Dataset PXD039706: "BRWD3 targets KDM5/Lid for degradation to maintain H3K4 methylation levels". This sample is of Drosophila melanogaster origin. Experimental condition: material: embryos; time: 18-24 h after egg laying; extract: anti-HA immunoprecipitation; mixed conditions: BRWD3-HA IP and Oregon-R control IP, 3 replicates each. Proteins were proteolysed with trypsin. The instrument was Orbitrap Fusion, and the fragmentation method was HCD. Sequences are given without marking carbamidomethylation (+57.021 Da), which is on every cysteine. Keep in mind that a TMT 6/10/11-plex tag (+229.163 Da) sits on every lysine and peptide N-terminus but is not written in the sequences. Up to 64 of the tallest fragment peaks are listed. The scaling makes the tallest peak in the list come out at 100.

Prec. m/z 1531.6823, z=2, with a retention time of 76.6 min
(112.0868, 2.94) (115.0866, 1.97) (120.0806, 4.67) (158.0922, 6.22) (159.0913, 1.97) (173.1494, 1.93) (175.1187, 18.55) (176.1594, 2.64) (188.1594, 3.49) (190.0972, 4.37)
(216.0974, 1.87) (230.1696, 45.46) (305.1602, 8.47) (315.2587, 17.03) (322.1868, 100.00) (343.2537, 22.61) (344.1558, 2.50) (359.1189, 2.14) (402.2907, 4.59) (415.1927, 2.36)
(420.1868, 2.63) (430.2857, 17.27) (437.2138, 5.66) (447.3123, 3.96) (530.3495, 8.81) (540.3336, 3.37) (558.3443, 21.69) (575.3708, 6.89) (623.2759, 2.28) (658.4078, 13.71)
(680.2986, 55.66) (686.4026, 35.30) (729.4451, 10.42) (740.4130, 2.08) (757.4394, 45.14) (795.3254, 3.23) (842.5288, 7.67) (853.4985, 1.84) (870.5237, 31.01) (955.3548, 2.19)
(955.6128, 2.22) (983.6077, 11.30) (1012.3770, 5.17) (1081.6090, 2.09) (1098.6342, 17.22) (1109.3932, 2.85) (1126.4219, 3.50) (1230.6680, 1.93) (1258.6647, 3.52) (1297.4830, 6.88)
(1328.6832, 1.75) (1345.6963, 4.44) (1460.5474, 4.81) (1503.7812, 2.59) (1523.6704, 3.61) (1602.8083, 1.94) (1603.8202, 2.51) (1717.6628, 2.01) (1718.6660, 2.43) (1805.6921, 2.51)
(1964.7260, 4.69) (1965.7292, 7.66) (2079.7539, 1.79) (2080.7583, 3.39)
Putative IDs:
- LSQQALIDCSWAYGNNGCDGGEDFR | very strong, 99%
Chemical formula: C126[13C]4H193N36[15N]O45S2
Theoretical neutral mass: 3061.3497 Da
Intensity explained: 94%
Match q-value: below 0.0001
Protein match: 26-29kD-proteinase (CtsK1, Q9V3U6)
Observed mass: 3061.350 Da
Residues the ladder does not order: W11-A12, G14-N15, G21-E22
Fragment annotation:
  175.1187 y1
  322.1868 y2
  437.2138 y3
  623.2759 y5
  680.2986 y6
  795.3254 y7
  955.3548 y8
  1012.3770 y9
  1126.4219 y10
  1297.4830 y12
  1460.5474 y13
  1717.6628 y15
  1964.7260 y17
  2079.7539 y18
  343.2537 b1
  430.2857 b2
  558.3443 b3
  686.4026 b4
  757.4394 b5
  870.5237 b6
  983.6077 b7
  1098.6342 b8
  1258.6647 b9
  1345.6963 b10
  1602.8083 b12
  158.0922 y1-NH3
  305.1602 y2-NH3
  420.1868 y3-NH3
  1109.3932 y10-NH3
  540.3336 b3-H2O
  740.4130 b5-NH3
  853.4985 b6-NH3
  1081.6090 b8-NH3
  315.2587 a1
  402.2907 a2
  530.3495 a3
  658.4078 a4
  729.4451 a5
  842.5288 a6
  955.6128 a7
  1230.6680 a9
  216.0974 SQ internal
  344.1558 SQQ internal
  359.1189 DGGE internal
  415.1927 SQQA internal
  112.0868 imm R-NH3
  120.0806 imm F
  159.0913 imm W
  230.1696 intact tag
  1603.8202 b12 13C
  1718.6660 y15 13C
  1965.7292 y17 13C
  2080.7583 y18 13C